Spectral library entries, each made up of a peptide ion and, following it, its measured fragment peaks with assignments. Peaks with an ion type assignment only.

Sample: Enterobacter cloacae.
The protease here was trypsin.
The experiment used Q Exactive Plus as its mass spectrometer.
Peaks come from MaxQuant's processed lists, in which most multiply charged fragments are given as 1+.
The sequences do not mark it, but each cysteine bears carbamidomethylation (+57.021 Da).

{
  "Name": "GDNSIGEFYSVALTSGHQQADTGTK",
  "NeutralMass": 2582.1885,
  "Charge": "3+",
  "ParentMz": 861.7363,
  "msms": [[184.0719, 4.8, "NS-18 internal"], [187.0714, 4.0, "GE internal"], [202.0824, 4.3, "NS internal"], [215.1387, 3.1, "LT internal"], [248.1613, 2.8, "y2"], [258.1452, 3.8, "SIG internal"], [269.0891, 4.0, "b3-18"], [287.0992, 4.7, "b3"], [305.1826, 4.8, "y3"], [334.1414, 7.5, "GEF internal"], [346.1367, 4.0, "a4"], [356.1207, 36.1, "b4-18"], [374.1309, 18.8, "b4"], [406.2307, 20.0, "y4"], [459.2200, 8.0, "a5"], [469.2059, 9.0, "b5-18"], [487.2173, 4.0, "b5"], [521.2575, 6.6, "y5"], [592.2946, 6.1, "y6"], [720.3550, 6.7, "y7"], [757.3859, 5.6, "y15^2+"], [831.3945, 2.7, "y8-17"], [848.4140, 11.1, "y8"], [985.4681, 5.8, "y9"], [1042.4918, 23.7, "y10"], [1129.5275, 37.2, "y11"], [1230.5757, 57.9, "y12"], [1343.6547, 30.9, "y13"], [1414.6947, 63.1, "y14"], [1513.7614, 6.3, "y15"], [1600.7950, 30.8, "y16"], [1763.8628, 25.0, "y17"], [1910.9362, 27.8, "y18"], [2039.9702, 11.9, "y19"], [2078.9797, 11.9, "y20-18"], [2096.9937, 100.0, "y20"], [2210.0840, 19.3, "y21"]]
}
Est. probability: 99%